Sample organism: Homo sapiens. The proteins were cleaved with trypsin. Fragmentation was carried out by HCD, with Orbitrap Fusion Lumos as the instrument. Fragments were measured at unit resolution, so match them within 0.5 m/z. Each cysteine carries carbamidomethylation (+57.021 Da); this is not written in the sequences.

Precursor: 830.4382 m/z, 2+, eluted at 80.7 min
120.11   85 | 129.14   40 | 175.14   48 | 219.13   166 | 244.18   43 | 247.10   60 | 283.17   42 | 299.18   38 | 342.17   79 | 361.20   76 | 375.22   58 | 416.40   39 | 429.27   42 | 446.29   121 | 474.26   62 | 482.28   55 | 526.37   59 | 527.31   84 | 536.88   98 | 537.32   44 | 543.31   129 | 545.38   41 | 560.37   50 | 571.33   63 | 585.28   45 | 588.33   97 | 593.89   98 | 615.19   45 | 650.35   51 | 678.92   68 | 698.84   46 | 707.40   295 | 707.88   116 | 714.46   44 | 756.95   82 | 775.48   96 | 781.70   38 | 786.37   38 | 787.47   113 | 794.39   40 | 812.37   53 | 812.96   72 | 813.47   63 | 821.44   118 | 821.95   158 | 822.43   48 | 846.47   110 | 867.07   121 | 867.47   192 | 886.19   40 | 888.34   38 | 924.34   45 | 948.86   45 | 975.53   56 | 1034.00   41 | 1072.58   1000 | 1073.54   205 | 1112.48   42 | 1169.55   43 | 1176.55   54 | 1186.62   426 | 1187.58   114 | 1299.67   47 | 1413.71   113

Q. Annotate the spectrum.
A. y1 = 175.14, y3 = 416.40, y4 = 545.38, y6 = 775.48, y7 = 846.47, y8 = 975.53, y9 = 1072.58, y9^2+ = 536.88, y10 = 1186.62, y10^2+ = 593.89, y11 = 1299.67, y11^2+ = 650.35, y12^2+ = 678.92, y13 = 1413.71, y13^2+ = 707.40, y14^2+ = 756.95, b2 = 247.10, b4 = 361.20, b5 = 474.26, b6 = 588.33, y4-H2O = 527.31, y10-NH3 = 1169.55, b6-NH3 = 571.33, b9-H2O = 867.47, a2 = 219.13, a5 = 446.29, a6 = 560.37, precursor-H2O^2+ = 821.44, y9 isotope = 1073.54, y10 isotope = 1187.58

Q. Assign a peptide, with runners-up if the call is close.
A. FVGGLNPEATEEKIR
P(correct): 0.99
Also possible: none

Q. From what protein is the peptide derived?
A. Isoform 2 of Heterogeneous nuclear ribonucleoprotein A/B (HNRNPAB, Q99729-2), residues 157 to 171 (shared; other genes: 1).